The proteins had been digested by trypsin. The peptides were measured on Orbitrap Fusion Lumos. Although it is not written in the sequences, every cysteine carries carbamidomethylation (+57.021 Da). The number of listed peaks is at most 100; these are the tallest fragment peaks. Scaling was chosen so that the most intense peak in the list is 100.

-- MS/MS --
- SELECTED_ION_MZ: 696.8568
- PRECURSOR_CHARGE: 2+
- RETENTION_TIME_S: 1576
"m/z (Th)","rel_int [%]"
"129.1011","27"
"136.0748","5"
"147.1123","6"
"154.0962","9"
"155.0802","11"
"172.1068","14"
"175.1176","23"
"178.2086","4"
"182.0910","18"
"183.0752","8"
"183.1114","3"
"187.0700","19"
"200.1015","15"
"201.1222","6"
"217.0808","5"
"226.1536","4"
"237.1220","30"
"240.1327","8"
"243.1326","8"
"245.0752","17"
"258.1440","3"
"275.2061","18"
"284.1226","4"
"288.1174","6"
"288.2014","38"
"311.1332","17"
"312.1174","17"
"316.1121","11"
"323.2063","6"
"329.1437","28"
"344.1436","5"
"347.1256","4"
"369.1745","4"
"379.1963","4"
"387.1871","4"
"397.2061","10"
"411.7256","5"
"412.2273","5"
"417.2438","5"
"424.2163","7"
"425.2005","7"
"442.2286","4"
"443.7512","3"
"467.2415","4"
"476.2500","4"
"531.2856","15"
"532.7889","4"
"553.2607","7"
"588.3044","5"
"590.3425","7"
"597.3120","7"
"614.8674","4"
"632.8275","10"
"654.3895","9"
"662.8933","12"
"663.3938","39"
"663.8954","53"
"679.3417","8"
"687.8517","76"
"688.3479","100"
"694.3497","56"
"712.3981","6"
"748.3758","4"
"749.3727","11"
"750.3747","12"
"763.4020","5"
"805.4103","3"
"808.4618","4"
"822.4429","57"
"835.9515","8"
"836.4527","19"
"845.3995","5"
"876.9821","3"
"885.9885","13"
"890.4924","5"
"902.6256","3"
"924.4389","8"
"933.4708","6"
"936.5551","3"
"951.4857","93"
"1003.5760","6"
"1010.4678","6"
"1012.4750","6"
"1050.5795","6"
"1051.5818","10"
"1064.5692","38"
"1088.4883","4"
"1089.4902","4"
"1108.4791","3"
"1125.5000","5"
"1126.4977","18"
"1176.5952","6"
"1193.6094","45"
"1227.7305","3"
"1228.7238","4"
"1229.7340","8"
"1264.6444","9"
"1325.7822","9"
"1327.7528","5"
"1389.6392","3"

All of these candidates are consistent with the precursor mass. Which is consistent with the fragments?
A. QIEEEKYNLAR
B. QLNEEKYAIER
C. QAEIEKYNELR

Result: C, QAEIEKYNELR.

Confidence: very strong, 99%
Labelled peaks: 136.0748 = Y immonium | 172.1068 = a2 | 175.1176 = y1 | 182.0910 = b2-H2O | 183.0752 = b2-NH3 | 200.1015 = b2 | 240.1327 = int. EK-H2O | 243.1326 = int. EI | 258.1440 = int. EK | 288.2014 = y2 | 311.1332 = b3-H2O | 312.1174 = b3-NH3 | 329.1437 = b3 | 411.7256 = y6^2 | 412.2273 = y6^2 isotope | 417.2438 = y3 | 424.2163 = b4-H2O | 425.2005 = b4-NH3 | 442.2286 = b4 | 467.2415 = y7-H2O^2 | 476.2500 = y7^2 | 531.2856 = y4 | 532.7889 = y8^2 | 553.2607 = b9^2 | 588.3044 = y9-H2O^2 | 597.3120 = y9^2 | 632.8275 = y10^2 | 687.8517 = prec-H2O^2 | 688.3479 = prec-NH3^2 | 694.3497 = y5 | 805.4103 = y6-NH3 | 822.4429 = y6 | 845.3995 = b7-NH3 | 933.4708 = y7-H2O | 951.4857 = y7 | 1064.5692 = y8 | 1088.4883 = b9-NH3 | 1089.4902 = b9-NH3 isotope | 1176.5952 = y9-NH3 | 1193.6094 = y9 | 1264.6444 = y10